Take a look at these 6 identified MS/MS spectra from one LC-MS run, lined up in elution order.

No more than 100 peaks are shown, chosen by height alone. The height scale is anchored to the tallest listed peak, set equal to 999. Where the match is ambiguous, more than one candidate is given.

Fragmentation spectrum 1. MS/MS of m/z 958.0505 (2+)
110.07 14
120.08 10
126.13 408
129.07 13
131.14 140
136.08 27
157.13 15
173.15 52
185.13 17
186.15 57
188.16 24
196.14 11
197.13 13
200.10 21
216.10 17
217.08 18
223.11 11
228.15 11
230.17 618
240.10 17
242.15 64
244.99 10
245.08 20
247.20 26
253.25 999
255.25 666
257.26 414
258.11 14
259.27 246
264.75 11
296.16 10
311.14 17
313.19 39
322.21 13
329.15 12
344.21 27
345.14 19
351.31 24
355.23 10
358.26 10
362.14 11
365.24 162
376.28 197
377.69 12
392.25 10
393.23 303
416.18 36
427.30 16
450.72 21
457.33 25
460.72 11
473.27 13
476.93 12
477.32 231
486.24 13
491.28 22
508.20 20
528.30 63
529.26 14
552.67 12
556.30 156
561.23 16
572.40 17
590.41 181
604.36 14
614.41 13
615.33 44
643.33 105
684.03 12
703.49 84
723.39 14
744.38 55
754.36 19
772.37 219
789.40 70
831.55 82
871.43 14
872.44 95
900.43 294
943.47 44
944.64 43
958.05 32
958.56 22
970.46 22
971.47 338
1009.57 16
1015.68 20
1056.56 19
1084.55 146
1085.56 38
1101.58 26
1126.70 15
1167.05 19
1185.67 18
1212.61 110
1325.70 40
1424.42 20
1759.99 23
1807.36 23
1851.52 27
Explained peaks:
376.28  y1
477.32  y2
590.41  y3
703.49  y4
831.55  y5
944.64  y6
1015.68  y7
393.23  b1
556.30  b2
643.33  b3
772.37  b4
900.43  b5
971.47  b6
1084.55  b7
1212.61  b8
1325.70  b9
358.26  y1-H2O
572.40  y3-H2O
1126.70  y8-NH3
754.36  b4-H2O
365.24  a1
528.30  a2
615.33  a3
744.38  a4
872.44  a5
943.47  a6
1056.56  a7
958.05  parent²⁺
311.14  int. EQA-H2O
313.19  int. QAI
329.15  int. EQA
345.14  int. SEQ
355.23  int. IQI
416.18  int. SEQA
508.20  int. YSEQ
136.08  imm Y
230.17  cleaved tag
126.13  reporter
131.14  reporter
1085.56  b7 13C
Shortlist:
- [TMT6plex]-YYSEQAIQIITK[TMT6plex] - 99%
Chemical formula: C83[13C]8H145N17[15N]2O25 | Monoisotopic mass: 1914.0868 Da | Neutral mass: 1914.086 Da | Order not shown by the fragments: none

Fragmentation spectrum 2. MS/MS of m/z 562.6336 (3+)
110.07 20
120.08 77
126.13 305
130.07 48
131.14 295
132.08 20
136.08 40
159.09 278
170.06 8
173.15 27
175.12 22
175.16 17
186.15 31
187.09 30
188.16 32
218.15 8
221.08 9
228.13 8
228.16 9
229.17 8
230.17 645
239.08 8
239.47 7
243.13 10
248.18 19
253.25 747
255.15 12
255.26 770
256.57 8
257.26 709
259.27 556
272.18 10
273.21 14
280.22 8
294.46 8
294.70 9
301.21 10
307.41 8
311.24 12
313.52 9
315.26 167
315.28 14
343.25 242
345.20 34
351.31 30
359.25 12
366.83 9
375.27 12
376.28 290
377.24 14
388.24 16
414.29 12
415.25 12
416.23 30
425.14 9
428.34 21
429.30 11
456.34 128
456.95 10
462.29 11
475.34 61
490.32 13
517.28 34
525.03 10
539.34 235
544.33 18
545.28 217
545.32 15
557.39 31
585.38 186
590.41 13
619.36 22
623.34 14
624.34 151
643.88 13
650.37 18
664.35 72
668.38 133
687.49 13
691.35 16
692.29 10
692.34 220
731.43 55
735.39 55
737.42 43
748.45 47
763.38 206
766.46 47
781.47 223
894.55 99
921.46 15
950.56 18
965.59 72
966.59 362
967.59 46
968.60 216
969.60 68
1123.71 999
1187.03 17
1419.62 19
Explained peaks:
376.28  y1
475.34  y2
624.34  y3
737.42  y4
345.20  b1
416.23  b2
545.28  b3
692.34  b4
763.38  b5
359.25  y1-NH3
388.24  a2
517.28  a3
664.35  a4
735.39  a5
120.08  imm F
159.09  imm W
230.17  cleaved tag
126.13  reporter
131.14  reporter
Shortlist:
- [+229.1629]-DAEFAWLC[+45.9877]VK[+229.1629] - 90%
Neutral mass: 1684.879 Da

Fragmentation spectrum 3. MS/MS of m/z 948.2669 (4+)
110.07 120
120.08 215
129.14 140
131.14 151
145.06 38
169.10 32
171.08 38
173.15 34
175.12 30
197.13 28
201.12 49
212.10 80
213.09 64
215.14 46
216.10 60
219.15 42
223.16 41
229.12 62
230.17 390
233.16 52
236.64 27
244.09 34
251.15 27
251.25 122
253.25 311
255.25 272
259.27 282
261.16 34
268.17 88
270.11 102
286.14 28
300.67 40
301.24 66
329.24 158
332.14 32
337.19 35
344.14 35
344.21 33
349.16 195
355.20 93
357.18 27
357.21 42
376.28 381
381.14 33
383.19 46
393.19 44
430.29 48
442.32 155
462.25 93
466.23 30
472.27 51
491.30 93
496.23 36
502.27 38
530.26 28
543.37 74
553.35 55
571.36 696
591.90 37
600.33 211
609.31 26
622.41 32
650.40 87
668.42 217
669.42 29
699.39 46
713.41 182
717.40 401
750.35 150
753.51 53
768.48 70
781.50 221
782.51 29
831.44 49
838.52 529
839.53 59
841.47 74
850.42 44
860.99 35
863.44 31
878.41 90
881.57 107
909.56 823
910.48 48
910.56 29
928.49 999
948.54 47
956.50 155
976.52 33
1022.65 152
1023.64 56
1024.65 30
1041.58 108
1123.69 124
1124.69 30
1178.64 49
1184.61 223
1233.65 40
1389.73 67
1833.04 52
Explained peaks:
376.28  y1
491.30  y2
717.40  y4
831.44  y5
928.49  y6
1041.58  y7
1178.64  y8
1389.73  y10
329.24  b1
442.32  b2
571.36  b3
668.42  b4
781.50  b5
838.52  b6
909.56  b7
1022.65  b8
1123.69  b9
699.39  y4-H2O
910.48  y6-H2O
650.40  b4-H2O
301.24  a1
543.37  a3
753.51  a5
881.57  a7
145.06  int. SG
197.13  int. IT-H2O
212.10  int. PN
213.09  int. PD
215.14  int. IT
216.10  int. SQ
223.16  int. HI-CO
233.16  int. FL-CO
251.15  int. HI
261.16  int. FL
268.17  int. PLG
270.11  int. PDG
286.14  int. DGL
349.16  int. PNH
383.19  int. PDGL
462.25  int. PNHI
496.23  int. FPNH
530.26  int. PDGLF
110.07  imm H
120.08  imm F
230.17  cleaved tag
129.14  reporter
131.14  reporter
669.42  b4 13C
782.51  b5 13C
839.53  b6 13C
910.56  b7 13C
1124.69  b9 13C
Shortlist:
- [TMT6plex]-VLEPLGAITSGSQFLEPDGLFPNHIPNPEDK[TMT6plex] - 90%
Chemical formula: C167[13C]8H271N39[15N]2O52 | Monoisotopic mass: 3789.0031 Da | Neutral mass: 3789.038 Da | Order not shown by the fragments: S10-F21, P22-N23, P28-E29

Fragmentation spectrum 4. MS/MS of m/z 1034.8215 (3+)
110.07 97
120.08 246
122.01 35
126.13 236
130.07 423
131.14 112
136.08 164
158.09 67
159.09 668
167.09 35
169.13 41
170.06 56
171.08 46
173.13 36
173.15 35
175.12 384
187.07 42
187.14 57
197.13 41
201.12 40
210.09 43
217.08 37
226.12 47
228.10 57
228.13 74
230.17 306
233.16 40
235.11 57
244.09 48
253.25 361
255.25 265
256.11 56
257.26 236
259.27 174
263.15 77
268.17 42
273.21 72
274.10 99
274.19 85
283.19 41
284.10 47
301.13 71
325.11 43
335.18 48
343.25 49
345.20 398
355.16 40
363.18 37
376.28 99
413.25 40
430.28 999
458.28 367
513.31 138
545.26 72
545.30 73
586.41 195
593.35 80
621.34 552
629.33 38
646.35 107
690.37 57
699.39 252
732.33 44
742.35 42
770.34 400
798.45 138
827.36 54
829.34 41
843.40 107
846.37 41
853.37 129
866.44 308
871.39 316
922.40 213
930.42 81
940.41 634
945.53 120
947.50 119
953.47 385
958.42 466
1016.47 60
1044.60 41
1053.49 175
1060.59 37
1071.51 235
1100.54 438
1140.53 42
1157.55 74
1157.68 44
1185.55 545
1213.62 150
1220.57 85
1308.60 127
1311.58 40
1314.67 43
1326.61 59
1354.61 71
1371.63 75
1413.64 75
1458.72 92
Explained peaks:
175.12  y1
274.19  y2
430.28  y4
545.30  y5
646.35  y6
866.44  y8
953.47  y9
1100.54  y10
1213.62  y11
1314.67  y12
1458.72  y14
1016.47  y19²⁺
345.20  b1
458.28  b2
621.34  b3
770.34  b4
871.39  b5
958.42  b6
1071.51  b7
1185.55  b8
1371.63  b9
158.09  y1-NH3
413.25  y4-NH3
629.33  y6-NH3
853.37  b5-H2O
940.41  b6-H2O
1053.49  b7-H2O
1354.61  b9-NH3
593.35  a3
742.35  a4
843.40  a5
930.42  a6
1157.55  a8
173.13  int. SL-CO
187.07  int. AD
201.12  int. SL
217.08  int. TD
228.13  int. LN
244.09  int. ADG
274.10  int. SAD
301.13  int. NW
120.08  imm F
136.08  imm Y
159.09  imm W
230.17  cleaved tag
126.13  reporter
131.14  reporter
Shortlist:
- [+229.1629]-DIYC[+45.9877]TSLNWSADGSTLFSGYTDGVVR - 90%
Neutral mass: 3101.443 Da

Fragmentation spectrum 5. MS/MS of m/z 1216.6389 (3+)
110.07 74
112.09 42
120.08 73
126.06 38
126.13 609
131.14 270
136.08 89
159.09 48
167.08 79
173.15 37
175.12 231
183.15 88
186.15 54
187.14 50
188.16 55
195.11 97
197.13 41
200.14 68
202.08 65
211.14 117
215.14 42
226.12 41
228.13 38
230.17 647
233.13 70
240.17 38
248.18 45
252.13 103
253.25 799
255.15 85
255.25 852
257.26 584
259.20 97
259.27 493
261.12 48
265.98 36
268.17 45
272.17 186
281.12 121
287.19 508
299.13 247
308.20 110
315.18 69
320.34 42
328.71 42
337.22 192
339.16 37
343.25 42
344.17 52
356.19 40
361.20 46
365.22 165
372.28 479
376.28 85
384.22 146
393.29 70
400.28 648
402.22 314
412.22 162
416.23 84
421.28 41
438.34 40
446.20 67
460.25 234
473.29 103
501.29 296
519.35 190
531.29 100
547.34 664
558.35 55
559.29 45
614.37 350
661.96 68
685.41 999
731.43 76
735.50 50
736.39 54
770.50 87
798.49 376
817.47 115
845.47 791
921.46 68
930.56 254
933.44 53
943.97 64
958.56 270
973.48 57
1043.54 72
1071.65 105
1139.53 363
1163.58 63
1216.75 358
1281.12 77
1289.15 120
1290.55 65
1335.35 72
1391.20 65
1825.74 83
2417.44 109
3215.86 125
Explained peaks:
175.12  y1
361.20  y2
1139.53  y8
921.46  y12²⁺
1289.15  y19²⁺
287.19  b1
400.28  b2
547.34  b3
731.43  b5
845.47  b6
958.56  b7
1071.65  b8
344.17  y2-NH3
259.20  a1
372.28  a2
519.35  a3
817.47  a6
930.56  a7
281.12  int. PSN-H2O
299.13  int. PSN
308.20  int. IPP
412.22  int. PSNI
421.28  int. IIPP
446.20  int. FPSN
112.09  imm R-NH3
120.08  imm F
136.08  imm Y
159.09  imm W
230.17  cleaved tag
126.13  reporter
131.14  reporter
Shortlist:
- [TMT6plex]-GIFPSNIIPPLIEADK[TMT6plex]ETDEQNYLMWR - 90%
Chemical formula: C161[13C]8H261N37[15N]2O48S | Monoisotopic mass: 3646.9111 Da | Neutral mass: 3646.895 Da | Order not shown by the fragments: P4-S5, P9-D15, K16-D19, E20-M25

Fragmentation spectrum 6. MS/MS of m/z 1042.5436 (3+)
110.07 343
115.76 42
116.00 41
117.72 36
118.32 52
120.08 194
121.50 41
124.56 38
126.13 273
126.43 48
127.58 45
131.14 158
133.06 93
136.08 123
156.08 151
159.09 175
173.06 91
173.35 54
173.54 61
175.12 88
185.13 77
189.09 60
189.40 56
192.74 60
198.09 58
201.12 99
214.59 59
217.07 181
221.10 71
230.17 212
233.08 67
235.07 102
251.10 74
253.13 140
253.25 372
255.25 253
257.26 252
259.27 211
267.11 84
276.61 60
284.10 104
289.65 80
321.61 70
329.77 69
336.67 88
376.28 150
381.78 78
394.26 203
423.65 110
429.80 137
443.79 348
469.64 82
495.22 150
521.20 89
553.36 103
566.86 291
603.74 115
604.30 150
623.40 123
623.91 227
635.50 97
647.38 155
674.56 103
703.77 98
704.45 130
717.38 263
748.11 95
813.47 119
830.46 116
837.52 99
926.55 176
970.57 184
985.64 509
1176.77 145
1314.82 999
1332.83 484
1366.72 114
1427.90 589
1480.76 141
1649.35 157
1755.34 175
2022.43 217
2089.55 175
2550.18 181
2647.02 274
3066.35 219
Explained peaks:
133.06  y1
394.26  b3²⁺
443.79  b4²⁺
985.64  b5
566.86  b6²⁺
623.40  b7²⁺
1332.83  b8
837.52  b11²⁺
970.57  b13²⁺
173.06  y2-NH3
1314.82  b8-H2O
1427.90  b9-H2O
495.22  int. VEHE
110.07  imm H
120.08  imm F
159.09  imm W
230.17  cleaved tag
126.13  reporter
131.14  reporter
Shortlist:
- [TMT6plex]-K[TMT6plex]AEVVFLSIVEHEVEFWNM[Oxidation]SSGN - 90%
Chemical formula: C136[13C]8H219N31[15N]2O42S | Monoisotopic mass: 3124.5945 Da | Neutral mass: 3124.609 Da | Order not shown by the fragments: K1-E3, I9-E11, H12-E13, V14-G22

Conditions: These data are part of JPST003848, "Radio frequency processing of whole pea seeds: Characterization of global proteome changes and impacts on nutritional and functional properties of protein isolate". Sample species: Lathyrus oleraceus subsp. oleraceus. Sample conditions: material: seed protein isolate. The sample was digested using trypsin. What were the spectra measured on? Q Exactive.